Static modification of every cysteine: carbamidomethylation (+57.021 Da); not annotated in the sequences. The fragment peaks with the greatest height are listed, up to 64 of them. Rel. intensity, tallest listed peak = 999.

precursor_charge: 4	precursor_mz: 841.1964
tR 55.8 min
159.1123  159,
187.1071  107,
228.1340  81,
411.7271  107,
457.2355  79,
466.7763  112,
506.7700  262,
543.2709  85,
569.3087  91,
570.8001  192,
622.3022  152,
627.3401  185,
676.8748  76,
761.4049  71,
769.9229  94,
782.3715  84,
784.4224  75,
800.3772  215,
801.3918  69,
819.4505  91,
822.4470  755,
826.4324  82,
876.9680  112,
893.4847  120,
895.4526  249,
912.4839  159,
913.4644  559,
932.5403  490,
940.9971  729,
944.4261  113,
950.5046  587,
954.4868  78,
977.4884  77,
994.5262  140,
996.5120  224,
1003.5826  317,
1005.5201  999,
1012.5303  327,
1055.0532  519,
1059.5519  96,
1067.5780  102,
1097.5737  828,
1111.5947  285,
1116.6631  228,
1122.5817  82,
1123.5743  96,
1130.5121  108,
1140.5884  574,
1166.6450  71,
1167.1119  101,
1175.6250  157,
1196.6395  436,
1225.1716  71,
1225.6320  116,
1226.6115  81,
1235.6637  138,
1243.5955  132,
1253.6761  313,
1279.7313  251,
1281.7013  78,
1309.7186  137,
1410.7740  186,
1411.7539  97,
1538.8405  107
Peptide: SVGEGLEQLVQLVEGADVQTLVFGAPGVVDHAK [very strong]
Mods: none; Chemical formula: C149H241N39O49; Explained intensity: 73%; Source protein: Glucokinase (glkA, A0A0D8FYT2); Location: 38-70; Taxon: Ferrimicrobium acidiphilum; Observed mass: 3360.756 Da
Peak assignments:
159.1123  159 (a2+),
187.1071  107 (b2+),
228.1340  81 (int(VQ)),
411.7271  107 (y8++),
457.2355  79 (n/a),
466.7763  112 (n/a),
506.7700  262 (n/a),
543.2709  85 (n/a),
569.3087  91 (y5+),
570.8001  192 (n/a),
622.3022  152 (n/a),
627.3401  185 (n/a),
676.8748  76 (n/a),
761.4049  71 (y15-NH3++),
769.9229  94 (y15++),
782.3715  84 (b8-H2O+),
784.4224  75 (n/a),
800.3772  215 (b8+),
801.3918  69 (n/a),
819.4505  91 (y16++),
822.4470  755 (y8+),
826.4324  82 (n/a),
876.9680  112 (y17++),
893.4847  120 (y9+),
895.4526  249 (b9-H2O+),
912.4839  159 (y18++),
913.4644  559 (b9+),
932.5403  490 (n/a),
940.9971  729 (y19++),
944.4261  113 (n/a),
950.5046  587 (y10+),
954.4868  78 (n/a),
977.4884  77 (n/a),
994.5262  140 (b10-H2O+),
996.5120  224 (y20-H2O++),
1003.5826  317 (n/a),
1005.5201  999 (y20++),
1012.5303  327 (b10+),
1055.0532  519 (y21++),
1059.5519  96 (n/a),
1067.5780  102 (n/a),
1097.5737  828 (y11+),
1111.5947  285 (y22++),
1116.6631  228 (n/a),
1122.5817  82 (b11-H2O+),
1123.5743  96 (b11-NH3+),
1130.5121  108 (n/a),
1140.5884  574 (b11+),
1166.6450  71 (n/a),
1167.1119  101 (y23-NH3++),
1175.6250  157 (y23++),
1196.6395  436 (y12+),
1225.1716  71 (n/a),
1225.6320  116 (n/a),
1226.6115  81 (n/a),
1235.6637  138 (b12-H2O+),
1243.5955  132 (n/a),
1253.6761  313 (b12+),
1279.7313  251 (n/a),
1281.7013  78 (y25++),
1309.7186  137 (y13+),
1410.7740  186 (y14+),
1411.7539  97 (n/a),
1538.8405  107 (y15+)
Apparently also in the isolation window: QITSDAVNDWLYIAPFITVIDK, charge 3, m/z 841.44; its peaks: y8+ 932.5403, b9+ 944.4261, y9+ 1003.5826, y10+ 1116.6631, b10+ 1130.5121, b11+ 1243.5955, y11+ 1279.7313

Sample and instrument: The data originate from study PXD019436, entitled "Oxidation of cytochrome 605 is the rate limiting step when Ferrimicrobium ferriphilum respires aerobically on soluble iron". The sample under study is from Ferrimicrobium acidiphilum DSM 19497. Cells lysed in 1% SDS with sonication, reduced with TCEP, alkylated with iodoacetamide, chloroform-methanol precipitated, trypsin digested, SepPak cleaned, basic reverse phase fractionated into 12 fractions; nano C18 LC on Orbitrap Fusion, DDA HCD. Recorded for this sample: strain: DSM 19497; material: cells. Protease for the digest: trypsin. Peptides were fragmented with HCD and the spectra were recorded on Orbitrap Fusion.